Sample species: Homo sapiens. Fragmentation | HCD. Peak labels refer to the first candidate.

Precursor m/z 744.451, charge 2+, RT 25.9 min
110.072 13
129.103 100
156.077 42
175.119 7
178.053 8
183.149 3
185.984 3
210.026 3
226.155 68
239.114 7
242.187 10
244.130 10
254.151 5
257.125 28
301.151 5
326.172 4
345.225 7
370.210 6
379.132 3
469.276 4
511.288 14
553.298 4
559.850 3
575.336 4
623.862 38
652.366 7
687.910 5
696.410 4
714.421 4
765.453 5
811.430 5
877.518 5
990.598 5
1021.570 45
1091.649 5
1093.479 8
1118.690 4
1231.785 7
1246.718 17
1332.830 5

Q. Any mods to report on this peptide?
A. No modifications to list.

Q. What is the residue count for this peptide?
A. It contains 13 residues.

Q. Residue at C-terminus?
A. It is histidine (H).

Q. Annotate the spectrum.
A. 156.077 y1, 257.125 y2, 370.210 y3, 469.276 y4, 696.410 y6, 811.430 y7, 1021.570 y9, 511.288 y9++, 575.336 y10++, 1246.718 y11, 623.862 y11++, 687.910 y12++, 242.187 b2, 1118.690 b10, 559.850 b10++, 1231.785 b11, 1332.830 b12, 239.114 y2-H2O, 226.155 internal KP, 326.172 internal PID, 553.298 internal PIDVQ, 652.366 internal PIDVQV, 110.072 imm(H)

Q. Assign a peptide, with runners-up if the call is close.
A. LKPKPIDVQVITH, 99%

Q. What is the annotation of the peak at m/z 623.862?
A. The peak at m/z 623.862 is the ion y11++, which here means the last 11 residues (PKPIDVQVITH), charge 2+.

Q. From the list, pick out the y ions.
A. y1, y2, y3, y4, y6, y7, y9, y10, y11 and y12.

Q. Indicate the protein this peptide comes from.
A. Actin-related protein 3 (ACTR3, P61158), residues 358 to 370.